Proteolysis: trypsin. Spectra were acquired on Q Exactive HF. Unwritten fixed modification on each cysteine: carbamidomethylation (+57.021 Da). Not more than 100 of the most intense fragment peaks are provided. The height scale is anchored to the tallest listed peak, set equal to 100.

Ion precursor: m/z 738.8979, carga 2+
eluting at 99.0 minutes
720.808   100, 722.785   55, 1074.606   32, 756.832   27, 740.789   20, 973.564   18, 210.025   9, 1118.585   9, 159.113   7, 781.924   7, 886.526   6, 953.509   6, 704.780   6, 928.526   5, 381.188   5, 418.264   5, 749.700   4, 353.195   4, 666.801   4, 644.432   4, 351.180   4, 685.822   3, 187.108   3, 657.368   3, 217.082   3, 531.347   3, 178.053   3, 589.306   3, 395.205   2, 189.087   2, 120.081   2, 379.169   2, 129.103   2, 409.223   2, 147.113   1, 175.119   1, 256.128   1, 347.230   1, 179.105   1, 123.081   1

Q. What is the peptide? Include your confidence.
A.
  SVSETSGANLLASLK | 99%

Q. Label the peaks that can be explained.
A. 129.103 y(1)-H2O, 147.113 y(1), 159.113 a(2), 187.108 b(2), 256.128 b(3)-H2O, 347.230 y(3), 418.264 y(4), 531.347 y(5), 644.432 y(6), 886.526 y(9), 973.564 y(10), 1074.606 y(11)